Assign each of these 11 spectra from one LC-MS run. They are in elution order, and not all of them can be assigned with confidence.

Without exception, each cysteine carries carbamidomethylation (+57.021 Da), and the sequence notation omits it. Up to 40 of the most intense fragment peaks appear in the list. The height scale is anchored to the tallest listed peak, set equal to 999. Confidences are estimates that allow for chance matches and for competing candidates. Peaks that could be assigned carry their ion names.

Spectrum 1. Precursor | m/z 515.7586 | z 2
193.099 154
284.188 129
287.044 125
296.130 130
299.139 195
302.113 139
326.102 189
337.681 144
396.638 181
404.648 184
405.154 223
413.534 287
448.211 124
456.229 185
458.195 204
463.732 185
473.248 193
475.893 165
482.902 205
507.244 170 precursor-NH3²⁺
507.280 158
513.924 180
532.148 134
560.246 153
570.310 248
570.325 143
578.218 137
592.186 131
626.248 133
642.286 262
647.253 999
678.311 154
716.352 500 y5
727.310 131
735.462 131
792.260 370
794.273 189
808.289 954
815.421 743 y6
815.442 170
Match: NTVY(ph)AVKR [0.90]
Chemical formula: C42H72N13O15P | Error: +1.7 ppm | Intensity explained: 15% | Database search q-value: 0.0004

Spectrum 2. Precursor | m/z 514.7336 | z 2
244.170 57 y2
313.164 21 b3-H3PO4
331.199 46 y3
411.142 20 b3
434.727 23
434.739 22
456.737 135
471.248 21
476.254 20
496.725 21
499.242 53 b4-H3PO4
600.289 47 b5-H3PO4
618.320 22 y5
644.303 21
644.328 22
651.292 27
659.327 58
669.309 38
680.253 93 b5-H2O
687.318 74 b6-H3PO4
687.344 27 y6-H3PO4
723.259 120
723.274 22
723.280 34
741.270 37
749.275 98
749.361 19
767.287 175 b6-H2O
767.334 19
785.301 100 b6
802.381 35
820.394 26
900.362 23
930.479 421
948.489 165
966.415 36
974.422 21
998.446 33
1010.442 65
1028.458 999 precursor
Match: SRS(ph)WTSPK [0.70]; else S(ph)RSWTSPK [0.30]

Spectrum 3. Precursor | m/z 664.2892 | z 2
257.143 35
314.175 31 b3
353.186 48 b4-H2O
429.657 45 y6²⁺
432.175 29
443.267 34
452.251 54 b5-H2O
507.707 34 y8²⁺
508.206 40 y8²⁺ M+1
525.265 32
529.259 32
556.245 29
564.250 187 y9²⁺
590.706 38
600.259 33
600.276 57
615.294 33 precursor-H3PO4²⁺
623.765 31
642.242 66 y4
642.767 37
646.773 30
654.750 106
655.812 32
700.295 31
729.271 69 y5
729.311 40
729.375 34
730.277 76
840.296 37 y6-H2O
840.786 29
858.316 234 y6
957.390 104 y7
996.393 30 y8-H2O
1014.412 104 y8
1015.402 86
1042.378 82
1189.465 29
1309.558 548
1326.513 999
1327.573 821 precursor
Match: EALGVESHY(ph)SR [0.98]
Chemical formula: C53H83N16O22P | Error: +2.5 ppm | Intensity explained: 44% | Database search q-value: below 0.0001

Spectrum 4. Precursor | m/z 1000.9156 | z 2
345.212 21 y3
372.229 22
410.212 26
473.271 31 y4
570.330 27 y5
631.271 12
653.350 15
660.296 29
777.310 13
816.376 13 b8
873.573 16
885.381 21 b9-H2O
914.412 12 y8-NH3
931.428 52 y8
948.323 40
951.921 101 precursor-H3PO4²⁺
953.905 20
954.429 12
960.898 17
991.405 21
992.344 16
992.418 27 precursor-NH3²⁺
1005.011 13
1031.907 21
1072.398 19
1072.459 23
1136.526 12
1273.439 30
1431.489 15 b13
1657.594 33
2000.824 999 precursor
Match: LPQSSSSESS(ph)PPS(ph)PQPTK [0.55]; else LPQSSSSES(ph)SPPS(ph)PQPTK [0.20]

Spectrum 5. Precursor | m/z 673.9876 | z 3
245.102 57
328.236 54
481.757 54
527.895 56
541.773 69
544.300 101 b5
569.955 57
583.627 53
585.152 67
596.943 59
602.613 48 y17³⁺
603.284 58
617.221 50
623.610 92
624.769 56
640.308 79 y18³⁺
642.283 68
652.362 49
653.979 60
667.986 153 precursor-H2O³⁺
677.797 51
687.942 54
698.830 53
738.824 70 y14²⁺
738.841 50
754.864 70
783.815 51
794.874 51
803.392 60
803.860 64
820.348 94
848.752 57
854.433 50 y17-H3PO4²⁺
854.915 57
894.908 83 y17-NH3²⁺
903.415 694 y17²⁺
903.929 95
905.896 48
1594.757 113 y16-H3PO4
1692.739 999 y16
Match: TLLSESSSQSSKS(ph)PSLSSK [0.30]; else TLLSESSSQSSKSPS(ph)LSSK [0.10]; else TLLSESSSQSSKSPSLS(ph)SK [0.05]; else TLLSESSSQSSKSPSLSS(ph)K [0.05]

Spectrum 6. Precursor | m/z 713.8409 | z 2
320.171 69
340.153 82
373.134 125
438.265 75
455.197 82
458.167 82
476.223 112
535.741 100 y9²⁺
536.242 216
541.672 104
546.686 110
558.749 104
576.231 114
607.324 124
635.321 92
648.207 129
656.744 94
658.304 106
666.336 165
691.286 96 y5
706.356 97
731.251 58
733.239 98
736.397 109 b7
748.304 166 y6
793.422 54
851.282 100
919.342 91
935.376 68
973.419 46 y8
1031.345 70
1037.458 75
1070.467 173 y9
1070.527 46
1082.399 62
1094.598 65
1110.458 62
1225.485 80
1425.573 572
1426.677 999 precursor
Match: LKDPPQGY(ph)FGPK [0.90]
Chemical formula: C64H96N15O20P | Error: -1.5 ppm | Intensity explained: 32% | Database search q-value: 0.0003

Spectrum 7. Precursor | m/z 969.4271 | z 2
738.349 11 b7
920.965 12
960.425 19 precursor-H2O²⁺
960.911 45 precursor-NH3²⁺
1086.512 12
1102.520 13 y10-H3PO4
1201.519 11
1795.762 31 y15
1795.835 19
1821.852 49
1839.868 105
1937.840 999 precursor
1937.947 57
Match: AAHTEDINACTLTTS(ph)PR [0.40]; else AAHTEDINACTLT(ph)TSPR [0.05]; else AAHTEDINACTLTT(ph)SPR [0.05]; else AAHTEDINACT(ph)LTTSPR [0.05]

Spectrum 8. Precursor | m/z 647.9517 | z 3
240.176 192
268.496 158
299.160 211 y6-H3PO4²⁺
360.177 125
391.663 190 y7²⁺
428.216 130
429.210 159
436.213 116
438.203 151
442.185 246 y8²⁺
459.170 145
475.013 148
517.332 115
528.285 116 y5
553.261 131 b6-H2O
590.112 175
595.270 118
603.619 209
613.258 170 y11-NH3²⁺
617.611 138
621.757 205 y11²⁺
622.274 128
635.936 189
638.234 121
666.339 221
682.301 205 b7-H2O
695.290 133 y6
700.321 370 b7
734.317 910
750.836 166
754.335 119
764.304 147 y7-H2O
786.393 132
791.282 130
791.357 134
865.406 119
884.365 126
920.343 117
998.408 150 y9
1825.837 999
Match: VPEASSEPFDTSS(ph)PQAGR [0.90]
Chemical formula: C78H121N22O34P | Error: +9.2 ppm | Intensity explained: 29% | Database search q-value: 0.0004

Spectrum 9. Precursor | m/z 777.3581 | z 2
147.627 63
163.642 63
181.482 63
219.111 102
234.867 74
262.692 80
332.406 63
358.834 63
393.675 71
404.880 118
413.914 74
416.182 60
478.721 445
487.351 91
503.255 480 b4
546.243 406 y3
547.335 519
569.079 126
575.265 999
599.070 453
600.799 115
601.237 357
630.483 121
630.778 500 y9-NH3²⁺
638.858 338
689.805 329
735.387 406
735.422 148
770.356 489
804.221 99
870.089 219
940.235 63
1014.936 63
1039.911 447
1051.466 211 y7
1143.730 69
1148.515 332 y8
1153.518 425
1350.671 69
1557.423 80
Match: YLEPLYNDY(ph)RK [0.90]
Chemical formula: C69H101N16O23P | Error: +3.4 ppm | Intensity explained: 21% | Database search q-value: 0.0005

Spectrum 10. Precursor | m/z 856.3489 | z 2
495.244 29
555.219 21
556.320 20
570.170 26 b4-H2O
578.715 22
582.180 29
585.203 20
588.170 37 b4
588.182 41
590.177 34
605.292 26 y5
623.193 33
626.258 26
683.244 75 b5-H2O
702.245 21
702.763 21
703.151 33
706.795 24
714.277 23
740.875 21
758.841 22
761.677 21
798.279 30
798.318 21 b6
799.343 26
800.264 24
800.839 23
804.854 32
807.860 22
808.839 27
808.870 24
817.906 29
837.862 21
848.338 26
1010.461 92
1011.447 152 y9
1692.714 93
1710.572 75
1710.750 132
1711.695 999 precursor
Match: DY(ph)QTLPDGHMPAMR [0.85]
Chemical formula: C69H107N20O25PS2 | Error: -3.7 ppm | Intensity explained: 54% | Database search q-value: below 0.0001

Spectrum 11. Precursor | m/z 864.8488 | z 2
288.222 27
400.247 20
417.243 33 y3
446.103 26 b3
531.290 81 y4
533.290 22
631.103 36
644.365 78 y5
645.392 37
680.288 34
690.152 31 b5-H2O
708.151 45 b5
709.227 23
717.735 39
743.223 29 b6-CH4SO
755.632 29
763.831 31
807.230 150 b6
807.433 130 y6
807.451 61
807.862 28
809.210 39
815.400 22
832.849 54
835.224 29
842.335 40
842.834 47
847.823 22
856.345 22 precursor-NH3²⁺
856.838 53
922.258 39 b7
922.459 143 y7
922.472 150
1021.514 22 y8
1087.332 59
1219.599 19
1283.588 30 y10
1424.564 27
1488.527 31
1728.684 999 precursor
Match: SDY(ph)DM(ox)VDYLNELR [0.98]
Chemical formula: C70H106N17O30PS | Error: +4.7 ppm | Intensity explained: 66%

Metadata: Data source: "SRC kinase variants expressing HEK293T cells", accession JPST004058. The biological source of the sample is Homo sapiens. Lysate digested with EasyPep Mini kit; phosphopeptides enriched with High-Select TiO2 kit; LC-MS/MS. Sample conditions: strain: HEK293T; material: cell lysate; extract: TiO2 phosphopeptide enrichment. The peptides result from digestion with trypsin.